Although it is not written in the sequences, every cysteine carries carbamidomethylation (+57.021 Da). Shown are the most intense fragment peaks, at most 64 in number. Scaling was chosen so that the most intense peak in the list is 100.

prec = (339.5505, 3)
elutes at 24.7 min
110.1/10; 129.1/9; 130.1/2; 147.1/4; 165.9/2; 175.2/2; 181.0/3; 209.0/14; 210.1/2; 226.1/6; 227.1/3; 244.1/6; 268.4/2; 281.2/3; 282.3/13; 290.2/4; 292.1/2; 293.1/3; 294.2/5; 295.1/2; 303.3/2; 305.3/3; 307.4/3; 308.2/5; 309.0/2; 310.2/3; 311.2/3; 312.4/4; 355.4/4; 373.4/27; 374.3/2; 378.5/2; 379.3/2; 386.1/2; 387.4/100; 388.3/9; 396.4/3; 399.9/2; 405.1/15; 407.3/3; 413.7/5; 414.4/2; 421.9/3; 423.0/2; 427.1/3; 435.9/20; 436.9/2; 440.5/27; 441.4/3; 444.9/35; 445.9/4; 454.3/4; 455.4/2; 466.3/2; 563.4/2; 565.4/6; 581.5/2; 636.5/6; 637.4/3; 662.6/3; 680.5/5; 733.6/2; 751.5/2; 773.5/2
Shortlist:
1. HAVVRPLPK: 99%
PTMs: none
Monoisotopic mass: 1015.6291 Da
Bonds covered: 7 of 8
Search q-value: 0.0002
Protein match: Uncharacterized protein (TCDM_10537, V5D2Y5)
Residues: 100-108
Taxon: Trypanosoma cruzi
Fragment matches: 147.1 y1; 244.1 y2; 454.3 y4; 355.4 y6^2+; 405.1 y7^2+; 440.5 y8^2+; 209.0 b2; 308.2 b3; 407.3 b4; 563.4 b5; 282.3 b5^2+; 773.5 b7; 387.4 b7^2+; 435.9 b8^2+; 129.1 y1-H2O; 226.1 y2-H2O; 290.2 b3-H2O; 110.1 immonium H

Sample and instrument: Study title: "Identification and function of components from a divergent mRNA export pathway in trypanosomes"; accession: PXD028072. Material from Trypanosoma cruzi Dm28c was analysed. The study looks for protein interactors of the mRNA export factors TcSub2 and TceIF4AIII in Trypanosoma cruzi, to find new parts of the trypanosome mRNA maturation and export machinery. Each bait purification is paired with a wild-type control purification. Sample details: strain: Dm28c; genotype: wild type. Proteolysis was carried out with trypsin. The instrument was LTQ Orbitrap XL ETD. Low-resolution MS/MS; allow 0.5 m/z on fragment masses.